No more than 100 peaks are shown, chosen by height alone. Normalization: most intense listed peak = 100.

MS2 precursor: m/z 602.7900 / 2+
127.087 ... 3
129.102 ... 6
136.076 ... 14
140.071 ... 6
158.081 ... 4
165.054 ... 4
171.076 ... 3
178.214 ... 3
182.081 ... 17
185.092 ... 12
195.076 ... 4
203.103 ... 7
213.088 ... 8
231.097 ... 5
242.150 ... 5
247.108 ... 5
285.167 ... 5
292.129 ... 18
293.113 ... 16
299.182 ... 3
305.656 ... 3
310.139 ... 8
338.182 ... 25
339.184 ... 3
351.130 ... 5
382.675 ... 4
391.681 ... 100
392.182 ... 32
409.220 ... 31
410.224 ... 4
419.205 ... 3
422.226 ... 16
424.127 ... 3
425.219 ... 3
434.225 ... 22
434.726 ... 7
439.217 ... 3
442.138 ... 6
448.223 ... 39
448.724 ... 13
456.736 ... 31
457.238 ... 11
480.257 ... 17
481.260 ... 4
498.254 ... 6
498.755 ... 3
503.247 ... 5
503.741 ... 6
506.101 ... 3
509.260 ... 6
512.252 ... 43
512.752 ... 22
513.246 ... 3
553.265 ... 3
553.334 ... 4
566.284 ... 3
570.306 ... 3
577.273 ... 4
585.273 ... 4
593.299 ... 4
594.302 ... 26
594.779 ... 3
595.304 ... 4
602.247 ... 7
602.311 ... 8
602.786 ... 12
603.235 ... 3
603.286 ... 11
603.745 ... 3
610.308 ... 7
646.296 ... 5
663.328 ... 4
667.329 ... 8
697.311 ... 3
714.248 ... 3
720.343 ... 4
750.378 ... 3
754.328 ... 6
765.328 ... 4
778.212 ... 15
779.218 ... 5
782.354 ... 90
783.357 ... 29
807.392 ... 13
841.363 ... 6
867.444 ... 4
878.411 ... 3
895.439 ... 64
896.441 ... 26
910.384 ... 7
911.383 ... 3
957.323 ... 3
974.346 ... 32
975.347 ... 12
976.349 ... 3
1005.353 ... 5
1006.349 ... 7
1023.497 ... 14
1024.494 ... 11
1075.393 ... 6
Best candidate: RQHSTGDLQY - 99%
PTMs: none; Molecular formula: C50H77N17O18; Monoisotopic mass: 1203.5632 Da; Explained intensity: 58%; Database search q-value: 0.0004; Protein match: Transcription factor Spi-C (SPIC, Q8N5J4); Protein positions: 21-30; Species: Homo sapiens; Neutral mass: 1203.565 Da; Order not fixed by the main ion series: R1-Q2
Marked peaks: 391.681 (b7++), 782.354 (b7), 895.439 (b8), 512.252 (b9++), 448.223 (b8++), 392.182 (b7++ M+1), 783.357 (b7 M+1), 896.441 (b8 M+1), 512.752 (b9++ M+1), 292.129 (y2-H2O), 182.081 (y1), 293.113 (y2-NH3), 422.226 (b3), 1023.497 (b9), 136.076 (Imm-Y), 448.724 (b8++ M+1), 602.786 (precursor++), 603.286 (precursor++ M+1), 1024.494 (b9 M+1), 667.329 (b6), 310.139 (y2), 610.308 (b5), 509.260 (b4), 503.741 (b9-NH3++), 503.247 (b9-H2O++), 242.150 (int LQ), 285.167 (b2), 867.444 (a8), 481.260 (a4), 382.675 (b7-H2O++), 765.328 (b7-NH3), 305.656 (b5++), 878.411 (b8-NH3), 439.217 (b8-H2O++)

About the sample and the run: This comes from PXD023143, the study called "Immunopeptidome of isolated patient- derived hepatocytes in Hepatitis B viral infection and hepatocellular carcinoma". The sample analysed here came from Homo sapiens. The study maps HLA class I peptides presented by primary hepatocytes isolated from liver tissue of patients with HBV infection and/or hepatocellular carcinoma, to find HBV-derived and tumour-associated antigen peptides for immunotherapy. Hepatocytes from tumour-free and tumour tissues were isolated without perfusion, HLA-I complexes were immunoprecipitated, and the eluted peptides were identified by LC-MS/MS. Measurement was carried out with no protease digestion. Which instrument and fragmentation? Orbitrap Fusion Lumos and HCD.